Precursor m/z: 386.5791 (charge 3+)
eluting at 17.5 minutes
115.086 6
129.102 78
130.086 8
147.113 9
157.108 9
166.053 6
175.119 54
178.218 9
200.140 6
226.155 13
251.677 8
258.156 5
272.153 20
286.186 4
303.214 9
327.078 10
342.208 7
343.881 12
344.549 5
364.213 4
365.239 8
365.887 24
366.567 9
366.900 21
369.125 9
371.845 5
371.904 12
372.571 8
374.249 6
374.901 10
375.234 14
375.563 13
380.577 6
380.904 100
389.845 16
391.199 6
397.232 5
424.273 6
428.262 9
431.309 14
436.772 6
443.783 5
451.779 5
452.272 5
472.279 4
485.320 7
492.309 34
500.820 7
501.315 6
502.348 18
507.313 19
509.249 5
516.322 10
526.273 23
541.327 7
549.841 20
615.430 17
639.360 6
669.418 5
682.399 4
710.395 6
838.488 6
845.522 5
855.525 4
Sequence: RRTELAKKR
Assignment confidence: 99%
Modifications: none; Elemental formula: C48H92N20O13; Monoisotopic mass: 1156.7153 Da; Mass error: +0.2 ppm; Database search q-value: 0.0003; Organism: Homo sapiens; Precursor neutral mass: 1156.715 Da
Interpreted peaks:
y1	175.119
y2	303.214
y3	431.309
y4	502.348
y4++	251.677
y5	615.430
y7	845.522
y8++	501.315
b2++	157.108
b4++	272.153
b6++	364.213
b7++	428.262
b8++	492.309
y2-NH3	286.186
y4-NH3	485.320
b3-NH3	397.232
b4-NH3	526.273
b5-NH3	639.360
b6-NH3	710.395
b7-NH3	838.488
prec-H2O+++	380.577
prec-NH3+++	380.904
int AK	200.140
int RT	258.156

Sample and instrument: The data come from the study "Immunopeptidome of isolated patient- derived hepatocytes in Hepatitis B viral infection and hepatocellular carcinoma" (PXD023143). The sample originates from Homo sapiens. Digestion: none; peptides measured without protease treatment. Data were collected with HCD fragmentation on Orbitrap Fusion Lumos.